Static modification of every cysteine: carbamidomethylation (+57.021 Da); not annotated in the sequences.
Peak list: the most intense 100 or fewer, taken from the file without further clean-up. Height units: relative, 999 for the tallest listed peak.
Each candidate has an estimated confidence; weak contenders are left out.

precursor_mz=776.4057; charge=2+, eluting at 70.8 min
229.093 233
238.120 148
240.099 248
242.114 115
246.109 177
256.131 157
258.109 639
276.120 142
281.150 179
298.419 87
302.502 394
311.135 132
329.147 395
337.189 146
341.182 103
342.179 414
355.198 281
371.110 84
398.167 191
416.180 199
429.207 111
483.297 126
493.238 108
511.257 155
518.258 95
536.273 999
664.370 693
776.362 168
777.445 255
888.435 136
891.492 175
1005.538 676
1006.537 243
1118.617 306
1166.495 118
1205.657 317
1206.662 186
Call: STSASINNLKPGTVY (0.99)
PTMs: none; Precursor error: +1.8 ppm; Matched intensity: 74%; Observed mass: 1550.797 Da; Specificity: one end was not made by the enzyme; Residues whose order the peaks leave open: S1-S3, N8-L9, P11-T13, V14-Y15
What each peak is: 536.273 y5 | 664.370 y6 | 1005.538 y9 | 258.109 b3-H2O | 342.179 int INN | 329.147 b4-H2O | 1205.657 y11 | 1118.617 y10 | 355.198 int PGTV | 1006.537 y9+i | 229.093 int NN | 416.180 b5-H2O | 1206.662 y11+i | 281.150 y2 | 246.109 int SAS | 891.492 y8 | 256.131 int PGT | 238.120 int PGT-H2O | 276.120 b3 | 888.435 b9 | 429.207 int SINN | 518.258 y5-H2O

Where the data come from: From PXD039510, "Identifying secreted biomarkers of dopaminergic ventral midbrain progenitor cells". Material from Homo sapiens was analysed. Protease used: trypsin. Tandem mass spectra were obtained by HCD.